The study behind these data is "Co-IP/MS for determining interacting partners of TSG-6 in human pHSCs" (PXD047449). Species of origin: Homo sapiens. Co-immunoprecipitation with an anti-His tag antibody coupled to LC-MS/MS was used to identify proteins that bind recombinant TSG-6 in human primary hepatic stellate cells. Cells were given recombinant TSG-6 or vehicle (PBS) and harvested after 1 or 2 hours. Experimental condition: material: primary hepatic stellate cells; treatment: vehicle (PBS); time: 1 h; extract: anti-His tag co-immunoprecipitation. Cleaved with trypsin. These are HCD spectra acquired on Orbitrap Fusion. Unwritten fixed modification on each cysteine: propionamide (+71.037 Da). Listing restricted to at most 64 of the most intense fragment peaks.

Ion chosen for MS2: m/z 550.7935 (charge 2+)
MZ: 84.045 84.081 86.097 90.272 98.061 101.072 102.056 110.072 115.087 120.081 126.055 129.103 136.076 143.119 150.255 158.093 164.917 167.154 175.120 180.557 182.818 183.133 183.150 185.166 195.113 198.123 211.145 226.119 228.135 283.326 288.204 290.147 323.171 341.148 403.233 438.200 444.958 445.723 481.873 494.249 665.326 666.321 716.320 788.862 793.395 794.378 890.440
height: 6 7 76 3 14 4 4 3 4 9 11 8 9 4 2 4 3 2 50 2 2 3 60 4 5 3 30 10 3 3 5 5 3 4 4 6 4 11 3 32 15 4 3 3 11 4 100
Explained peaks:
175.120,y_1 +R
290.147,y_2 +D
403.233,y_3 +L
665.326,y_5 +DF
890.440,y_7 +PQ
445.723,y_7(2+)
494.249,y_8(2+) +P
211.145,b_2 +LP
158.093,y_1-NH3
183.150,a_2
195.113,int PP
198.123,int PQ-CO
226.119,int PQ
323.171,int PPQ
341.148,int PQD
438.200,int PPQD
84.045,imm Q-NH3
86.097,imm L/I
101.072,imm Q
120.081,imm F
Proposed peptide: LPPQDFLDR [very high]
Precursor error: +5.7 ppm
Intensity explained: 78%
Measured neutral mass: 1099.572 Da